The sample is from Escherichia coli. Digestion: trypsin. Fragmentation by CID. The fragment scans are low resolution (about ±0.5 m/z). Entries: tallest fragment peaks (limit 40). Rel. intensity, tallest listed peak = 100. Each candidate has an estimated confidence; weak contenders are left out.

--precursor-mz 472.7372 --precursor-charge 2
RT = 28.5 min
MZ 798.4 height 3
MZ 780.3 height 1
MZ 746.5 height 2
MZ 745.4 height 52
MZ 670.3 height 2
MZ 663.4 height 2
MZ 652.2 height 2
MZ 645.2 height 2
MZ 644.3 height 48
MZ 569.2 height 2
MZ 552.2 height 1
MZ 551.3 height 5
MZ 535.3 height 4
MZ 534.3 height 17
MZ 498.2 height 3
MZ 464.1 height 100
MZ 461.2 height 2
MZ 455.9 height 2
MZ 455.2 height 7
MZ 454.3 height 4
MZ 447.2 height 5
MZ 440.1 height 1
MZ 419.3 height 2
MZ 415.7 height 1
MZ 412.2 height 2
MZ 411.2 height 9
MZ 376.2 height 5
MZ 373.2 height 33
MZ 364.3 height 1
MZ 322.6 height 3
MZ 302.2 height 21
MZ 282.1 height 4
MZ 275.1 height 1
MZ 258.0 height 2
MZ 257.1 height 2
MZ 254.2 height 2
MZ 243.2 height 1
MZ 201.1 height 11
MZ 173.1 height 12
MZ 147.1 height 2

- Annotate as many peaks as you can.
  {"y1 +K": 147.1, "y2 +Q": 275.1, "y3 +T": 376.2, "y4 +A": 447.2, "y5 +S": 534.3, "y6 +E": 663.4, "b3 +(pyro)-QGI": 282.1, "b4 +E": 411.2, "b5 +S": 498.2, "b7 +AT": 670.3, "b8 +Q": 798.4, "b6-H2O": 551.3, "a3": 254.2, "precursor-H2O++": 464.1, "b4 isotope": 412.2, "y5 isotope": 535.3}

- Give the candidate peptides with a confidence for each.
  1) (pyro)-QGIESATQK: confident

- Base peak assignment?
  mz=464.1; ion=precursor-H2O++; description=the whole peptide after loss of water

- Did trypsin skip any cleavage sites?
  No missed sites.